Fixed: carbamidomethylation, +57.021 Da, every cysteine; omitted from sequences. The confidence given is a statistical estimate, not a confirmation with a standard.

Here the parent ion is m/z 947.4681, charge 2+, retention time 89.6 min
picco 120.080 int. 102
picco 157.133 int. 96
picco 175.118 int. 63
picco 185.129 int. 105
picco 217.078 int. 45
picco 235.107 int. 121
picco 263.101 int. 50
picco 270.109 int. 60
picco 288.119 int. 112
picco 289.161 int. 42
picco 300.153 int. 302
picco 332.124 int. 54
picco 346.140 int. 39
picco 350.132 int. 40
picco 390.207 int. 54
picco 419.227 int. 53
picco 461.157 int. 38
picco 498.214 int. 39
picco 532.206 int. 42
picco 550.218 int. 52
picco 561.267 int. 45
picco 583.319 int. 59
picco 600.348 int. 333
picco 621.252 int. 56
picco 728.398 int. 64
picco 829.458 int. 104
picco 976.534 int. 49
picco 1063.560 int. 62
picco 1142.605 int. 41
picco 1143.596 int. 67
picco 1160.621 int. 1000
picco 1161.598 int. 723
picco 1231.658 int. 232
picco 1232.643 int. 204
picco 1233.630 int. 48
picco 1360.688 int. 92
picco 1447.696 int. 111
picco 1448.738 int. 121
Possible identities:
  ALDFSEAPSFTQPLTNR: 99%
Monoisotopic mass: 1892.9268 Da
Mass error: -2.7 ppm
Bonds covered: 14 of 16
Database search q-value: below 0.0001
Protein: Myosin-binding protein C, cardiac-type (Mybpc3, P56741)
Taxon: Rattus norvegicus
Observed mass: 1892.922 Da
Stretches of unproven order: A1-L2, P13-L14
Peaks accounted for: y(10) = 1160.621; y(5) = 600.348; b(3) = 300.153; y(11) = 1231.658; internal FS = 235.107; internal SEA = 288.119; y(13) = 1447.696; b(2) = 185.129; y(7) = 829.458; imm. F = 120.080; a(2) = 157.133; y(12) = 1360.688; y(10)-NH3 = 1143.596; y(6) = 728.398; y(1) = 175.118; y(9) = 1063.560; internal SEA-H2O = 270.109; y(5)-NH3 = 583.319; y(3) = 390.207; internal DF = 263.101; y(8) = 976.534; internal PSFTQ = 561.267; y(2) = 289.161; y(10)-H2O = 1142.605

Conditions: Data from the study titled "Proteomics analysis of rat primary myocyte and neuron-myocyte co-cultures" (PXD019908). Source organism: Rattus norvegicus. Protease: trypsin. Mass spectrometer used: Q Exactive.